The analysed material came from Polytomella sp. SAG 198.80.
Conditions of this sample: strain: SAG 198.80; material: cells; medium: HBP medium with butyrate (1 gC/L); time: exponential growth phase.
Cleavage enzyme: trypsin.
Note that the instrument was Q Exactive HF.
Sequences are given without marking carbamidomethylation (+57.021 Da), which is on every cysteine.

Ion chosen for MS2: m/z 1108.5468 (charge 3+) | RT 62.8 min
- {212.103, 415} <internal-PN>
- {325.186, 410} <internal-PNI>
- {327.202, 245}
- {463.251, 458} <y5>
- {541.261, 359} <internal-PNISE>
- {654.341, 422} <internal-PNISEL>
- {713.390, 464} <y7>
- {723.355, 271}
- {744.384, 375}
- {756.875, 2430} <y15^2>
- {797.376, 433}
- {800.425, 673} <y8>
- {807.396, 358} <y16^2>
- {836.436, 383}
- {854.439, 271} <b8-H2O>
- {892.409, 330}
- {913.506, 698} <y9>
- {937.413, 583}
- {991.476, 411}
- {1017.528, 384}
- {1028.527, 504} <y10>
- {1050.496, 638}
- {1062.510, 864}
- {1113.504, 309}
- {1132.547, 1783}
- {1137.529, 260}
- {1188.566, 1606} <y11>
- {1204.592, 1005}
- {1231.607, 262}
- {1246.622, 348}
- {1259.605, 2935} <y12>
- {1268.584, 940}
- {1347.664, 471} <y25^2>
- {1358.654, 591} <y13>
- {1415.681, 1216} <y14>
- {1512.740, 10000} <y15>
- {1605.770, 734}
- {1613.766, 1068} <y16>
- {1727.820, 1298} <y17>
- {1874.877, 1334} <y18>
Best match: AFPNISELSLYDVFNTPGVACDLSHISTGAK
Reliability: highly likely
Formula: C148H227N37O48S; Neutral mass: 3322.619 Da; Stretches of unproven order: A1-S6, E7-V13, H25-I26, S27-K31